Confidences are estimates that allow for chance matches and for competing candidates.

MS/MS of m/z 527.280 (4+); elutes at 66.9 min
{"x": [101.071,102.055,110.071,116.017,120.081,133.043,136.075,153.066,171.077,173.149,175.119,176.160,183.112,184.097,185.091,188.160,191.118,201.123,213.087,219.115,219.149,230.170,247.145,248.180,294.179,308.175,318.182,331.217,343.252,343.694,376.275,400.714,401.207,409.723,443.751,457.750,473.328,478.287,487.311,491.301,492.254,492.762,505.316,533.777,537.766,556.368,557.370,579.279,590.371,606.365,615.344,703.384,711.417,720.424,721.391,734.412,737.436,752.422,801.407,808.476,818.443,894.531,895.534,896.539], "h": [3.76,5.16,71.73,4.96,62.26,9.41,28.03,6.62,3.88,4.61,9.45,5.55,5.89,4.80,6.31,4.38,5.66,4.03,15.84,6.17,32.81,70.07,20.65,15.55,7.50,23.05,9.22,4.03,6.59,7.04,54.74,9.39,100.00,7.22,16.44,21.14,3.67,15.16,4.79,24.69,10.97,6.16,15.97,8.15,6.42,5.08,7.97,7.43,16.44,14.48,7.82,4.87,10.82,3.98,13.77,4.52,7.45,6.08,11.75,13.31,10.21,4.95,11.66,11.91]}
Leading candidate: (+229.16)-TFHADIC(+57.02)TLPDTEK(+229.16) (0.99)
Cleavages seen: 12 of 13; Protein match: Albumin (ALB, P02769); Residues: 531-544; Cleavage: one end was not made by the enzyme; Order taken from the database: T8-L9
Peak identities: 376.275 (y1) | 505.316 (y2) | 606.365 (y3) | 721.391 (y4) | 818.443 (y5) | 409.723 (y5++) | 331.217 (b1) | 478.287 (b2) | 615.344 (b3) | 308.175 (b3++) | 343.694 (b4++) | 801.407 (b5) | 401.207 (b5++) | 457.750 (b6++) | 537.766 (b7++) | 487.311 (y2-H2O) | 703.384 (y4-H2O) | 579.279 (b8-H2O++) | 185.091 (int PD-CO) | 213.087 (int PD) | 102.055 (imm E) | 110.071 (imm H) | 120.081 (imm F) | 133.043 (imm C(cam)) | 230.170 (cleaved tag)

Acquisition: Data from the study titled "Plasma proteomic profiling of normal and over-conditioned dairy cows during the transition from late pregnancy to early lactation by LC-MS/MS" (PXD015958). The sample under study is from Bos taurus. The study asks how the plasma proteome of dairy cows changes during the transition from late pregnancy to early lactation, and whether it differs between over-conditioned (high body condition score) and normal cows. Plasma from 5 cows per group at days -49, +7 and +21 relative to calving was measured by TMT 10plex quantitative proteomics, with a pooled internal standard in each plex. Experimental condition: strain: Holstein; material: blood plasma. Protease for the digest: trypsin. Instrument of acquisition: Q Exactive Plus.